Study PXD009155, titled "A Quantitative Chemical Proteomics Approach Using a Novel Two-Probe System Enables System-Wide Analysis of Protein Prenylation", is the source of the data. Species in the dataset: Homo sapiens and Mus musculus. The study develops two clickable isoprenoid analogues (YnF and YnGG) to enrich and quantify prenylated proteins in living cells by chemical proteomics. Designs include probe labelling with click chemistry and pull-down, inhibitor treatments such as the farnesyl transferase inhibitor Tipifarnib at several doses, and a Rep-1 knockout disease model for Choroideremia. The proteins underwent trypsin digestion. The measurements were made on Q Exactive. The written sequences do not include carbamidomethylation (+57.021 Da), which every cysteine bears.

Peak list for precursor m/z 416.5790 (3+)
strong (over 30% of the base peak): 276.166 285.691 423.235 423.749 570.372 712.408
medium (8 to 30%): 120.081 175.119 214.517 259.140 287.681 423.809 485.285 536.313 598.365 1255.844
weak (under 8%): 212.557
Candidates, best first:
#1 ATRVGINIFTR	99%
Calculated mass: 1246.7146 Da | Error: +0.5 ppm | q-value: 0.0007 | Species: Gallus gallus | Observed mass: 1246.715 Da | Residues the ladder does not order: A1-G5
Ion assignments:
m/z 175.12: y1
m/z 276.17: y2
m/z 423.24: y3
m/z 536.31: y4
m/z 485.29: b5
m/z 598.37: b6
m/z 712.41: b7
m/z 259.14: y2-NH3
m/z 570.37: a6
m/z 120.08: immonium F